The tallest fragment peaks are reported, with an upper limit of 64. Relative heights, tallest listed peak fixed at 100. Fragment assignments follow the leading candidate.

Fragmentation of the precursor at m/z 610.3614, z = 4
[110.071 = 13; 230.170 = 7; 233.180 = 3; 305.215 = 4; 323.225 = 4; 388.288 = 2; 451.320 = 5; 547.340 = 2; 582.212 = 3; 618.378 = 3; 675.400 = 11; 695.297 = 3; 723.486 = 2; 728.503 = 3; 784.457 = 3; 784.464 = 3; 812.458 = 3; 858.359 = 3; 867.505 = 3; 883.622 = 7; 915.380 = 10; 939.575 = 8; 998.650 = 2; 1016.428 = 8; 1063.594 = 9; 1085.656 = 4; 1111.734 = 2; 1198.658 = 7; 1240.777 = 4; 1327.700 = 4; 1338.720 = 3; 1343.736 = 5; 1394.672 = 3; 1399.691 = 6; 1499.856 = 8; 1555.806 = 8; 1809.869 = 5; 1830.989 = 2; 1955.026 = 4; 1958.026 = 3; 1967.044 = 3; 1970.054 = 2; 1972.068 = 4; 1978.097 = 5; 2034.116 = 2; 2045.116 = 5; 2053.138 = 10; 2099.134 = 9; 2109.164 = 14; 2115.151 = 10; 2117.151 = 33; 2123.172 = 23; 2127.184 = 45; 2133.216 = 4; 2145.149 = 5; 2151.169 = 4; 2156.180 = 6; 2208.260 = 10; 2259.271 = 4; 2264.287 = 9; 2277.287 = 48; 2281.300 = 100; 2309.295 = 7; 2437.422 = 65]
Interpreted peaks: 305.215 [cleaved tag], 451.320 [y1], 883.622 [y2], 939.575 [b3], 998.650 [y3], 1111.734 [y4], 1198.658 [b6], 1240.777 [y5], 1327.700 [b7], 1499.856 [y8], 1555.806 [b9]
Call: [TMTpro]-SK[TMTpro]N[Deamidated]GSDELDK[TMTpro]K[TMTpro], 0.90
PTMs: a TMTpro tag on the N-terminus, a TMTpro tag on K2, deamidation on N3, a TMTpro tag on K10 and a TMTpro tag on K11 | Formula: C81[13C]28H184N18[15N]8O34 | Error: -0.2 ppm | Share of listed intensity explained: 10% | Backbone bonds with an ion: 6 of 10 | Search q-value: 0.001 | Species: Rattus norvegicus | Measured neutral mass: 2437.416 Da | Order not shown by the fragments: S1-N3, G4-D6

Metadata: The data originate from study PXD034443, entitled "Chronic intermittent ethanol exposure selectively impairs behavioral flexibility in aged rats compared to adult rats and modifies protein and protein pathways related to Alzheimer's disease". organism=Rattus norvegicus. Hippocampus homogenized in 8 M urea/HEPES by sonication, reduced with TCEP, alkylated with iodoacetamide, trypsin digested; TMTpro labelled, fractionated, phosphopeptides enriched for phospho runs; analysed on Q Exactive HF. Recorded for this sample: material: hippocampus; time: young adult (8 weeks old at start); tmt mix: ethanol gavage and water gavage rats; fraction: 3. The protease here was trypsin. Run on Q Exactive HF.